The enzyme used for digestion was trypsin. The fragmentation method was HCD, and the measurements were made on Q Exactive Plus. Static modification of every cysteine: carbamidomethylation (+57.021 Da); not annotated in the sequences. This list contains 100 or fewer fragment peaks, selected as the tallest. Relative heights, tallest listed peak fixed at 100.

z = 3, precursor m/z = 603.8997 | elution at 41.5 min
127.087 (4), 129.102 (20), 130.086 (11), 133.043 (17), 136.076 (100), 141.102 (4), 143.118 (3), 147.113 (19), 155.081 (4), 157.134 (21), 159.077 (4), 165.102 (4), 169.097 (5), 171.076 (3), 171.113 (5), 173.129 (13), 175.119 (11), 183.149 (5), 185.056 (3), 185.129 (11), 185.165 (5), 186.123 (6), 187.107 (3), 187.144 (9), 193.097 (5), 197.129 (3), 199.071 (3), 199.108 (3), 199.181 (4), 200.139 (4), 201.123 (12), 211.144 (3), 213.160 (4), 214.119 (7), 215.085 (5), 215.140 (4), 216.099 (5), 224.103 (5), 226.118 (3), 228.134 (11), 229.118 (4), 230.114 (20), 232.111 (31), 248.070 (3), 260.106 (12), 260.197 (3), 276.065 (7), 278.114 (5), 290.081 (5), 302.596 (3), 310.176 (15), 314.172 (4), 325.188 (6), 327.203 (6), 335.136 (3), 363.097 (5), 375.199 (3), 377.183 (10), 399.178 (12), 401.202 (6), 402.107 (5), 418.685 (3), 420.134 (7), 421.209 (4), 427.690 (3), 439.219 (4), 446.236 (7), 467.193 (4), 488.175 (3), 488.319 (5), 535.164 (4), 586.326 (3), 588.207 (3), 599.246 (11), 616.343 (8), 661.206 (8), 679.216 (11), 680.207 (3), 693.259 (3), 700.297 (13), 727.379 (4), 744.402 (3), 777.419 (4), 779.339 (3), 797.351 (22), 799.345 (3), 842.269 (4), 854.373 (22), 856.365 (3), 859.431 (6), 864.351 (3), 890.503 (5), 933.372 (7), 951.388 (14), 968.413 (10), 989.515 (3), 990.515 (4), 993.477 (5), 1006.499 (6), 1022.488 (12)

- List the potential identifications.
  1. CVCDSGYNGPTCEYK	secure, 99%

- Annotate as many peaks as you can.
  147.113 = y1 +K, 310.176 = y2 +Y, 439.219 = y3 +E, 599.246 = y4 +C, 700.297 = y5 +T, 797.351 = y6 +P, 399.178 = y6 2+, 854.373 = y7 +G, 427.690 = y7 2+, 968.413 = y8 +N, 260.106 = b2 +CV, 420.134 = b3 +C, 535.164 = b4 +D, 679.216 = b6 +SG, 129.102 = y1-H2O, 130.086 = y1-NH3, 421.209 = y3-H2O, 779.339 = y6-H2O, 418.685 = y7-H2O 2+, 951.388 = y8-NH3, 661.206 = b6-H2O, 133.043 = a1, 232.111 = a2, 127.087 = int. GP-CO, 155.081 = int. GP, 171.113 = int. PT-CO, 199.108 = int. PT, 248.070 = int. CD-CO, 276.065 = int. CD, 278.114 = int. YN, 290.081 = int. CE, 335.136 = int. GYN, 363.097 = int. CDS, 136.076 = immonium Y

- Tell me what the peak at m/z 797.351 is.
  m/z 797.351 corresponds to y6, i.e. the last 6 residues (PTCEYK), charge 1+.